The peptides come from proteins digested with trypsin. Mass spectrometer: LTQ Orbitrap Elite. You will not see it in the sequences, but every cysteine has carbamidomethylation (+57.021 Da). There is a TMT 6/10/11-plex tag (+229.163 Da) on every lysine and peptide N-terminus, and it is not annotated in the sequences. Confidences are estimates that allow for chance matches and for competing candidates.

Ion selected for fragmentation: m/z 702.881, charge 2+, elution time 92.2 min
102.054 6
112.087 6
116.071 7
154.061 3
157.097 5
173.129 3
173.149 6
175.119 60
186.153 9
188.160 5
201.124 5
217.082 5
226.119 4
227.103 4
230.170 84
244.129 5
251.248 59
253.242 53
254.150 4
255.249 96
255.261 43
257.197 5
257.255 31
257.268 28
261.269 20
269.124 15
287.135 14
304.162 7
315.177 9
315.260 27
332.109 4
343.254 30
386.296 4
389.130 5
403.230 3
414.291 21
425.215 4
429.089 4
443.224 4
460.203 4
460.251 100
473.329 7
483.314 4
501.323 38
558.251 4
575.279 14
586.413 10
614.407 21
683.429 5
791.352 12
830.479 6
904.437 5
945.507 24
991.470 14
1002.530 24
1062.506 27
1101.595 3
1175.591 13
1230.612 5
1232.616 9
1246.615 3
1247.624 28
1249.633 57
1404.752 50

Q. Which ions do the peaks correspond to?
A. y_1 +R = 175.119; y_2 +E = 304.162; y_3 +V = 403.230; y_4 +G = 460.251; y_5 +D = 575.279; y_7 +SE = 791.352; y_8 +I = 904.437; y_9 +S = 991.470; y_10 +A = 1062.506; b_1 +L = 343.254; b_2 +A = 414.291; b_3 +S = 501.323; b_4 +I = 614.407; b_6 +SE = 830.479; b_7 +D = 945.507; b_8 +G = 1002.530; b_9 +V = 1101.595; y_2-NH3 = 287.135; y_4-NH3 = 443.224; y_5-NH3 = 558.251; b_3-H2O = 483.314; b_5-H2O = 683.429; a_1 = 315.260; a_2 = 386.296; a_3 = 473.329; a_4 = 586.413; prec = 1404.752; int. GV = 157.097; int. SI-CO = 173.129; int. SI = 201.124; int. SE = 217.082; int. SED = 332.109; int. SEDG = 389.130; immonium E = 102.054; immonium R-NH3 = 112.087; tag ion = 230.170

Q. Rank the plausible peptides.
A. LASISEDGVER
Match confidence: firm, 99%
Other candidates: nothing close